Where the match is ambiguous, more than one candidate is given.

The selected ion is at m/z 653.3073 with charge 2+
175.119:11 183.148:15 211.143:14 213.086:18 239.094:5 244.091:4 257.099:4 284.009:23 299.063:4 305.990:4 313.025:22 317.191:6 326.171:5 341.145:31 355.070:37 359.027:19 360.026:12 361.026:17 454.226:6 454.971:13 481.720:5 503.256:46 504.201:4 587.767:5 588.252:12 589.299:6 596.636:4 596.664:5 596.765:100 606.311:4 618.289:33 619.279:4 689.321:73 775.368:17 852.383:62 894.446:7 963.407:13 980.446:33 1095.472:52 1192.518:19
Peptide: LPDQYADGEAAR
Match probability: 99%
Not ruled out: none
Mods: none
Chemical formula: C55H84N16O21
Monoisotopic mass: 1304.5997 Da
Precursor error: +0.3 ppm
Protein: Glycine N-methyltransferase (GNMT, Q14749)
Location: 18-29
Organism: Homo sapiens
Observed mass: 1304.600 Da
Order taken from the database: G8-E9
Interpreted peaks: [(175.119, "y1"), (183.148, "a2"), (211.143, "b2"), (213.086, "PD internal"), (244.091, "DQ internal"), (317.191, "y3"), (326.171, "b3"), (341.145, "PDQ internal"), (454.226, "b4"), (481.720, "y9-H2O++"), (503.256, "y5"), (588.252, "y11-NH3++"), (596.765, "y11++"), (618.289, "y6"), (689.321, "y7"), (852.383, "y8"), (963.407, "y9-NH3"), (980.446, "y9"), (1095.472, "y10"), (1192.518, "y11")]

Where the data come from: The sample was taken from Homo sapiens. The spectra were recorded with HCD fragmentation.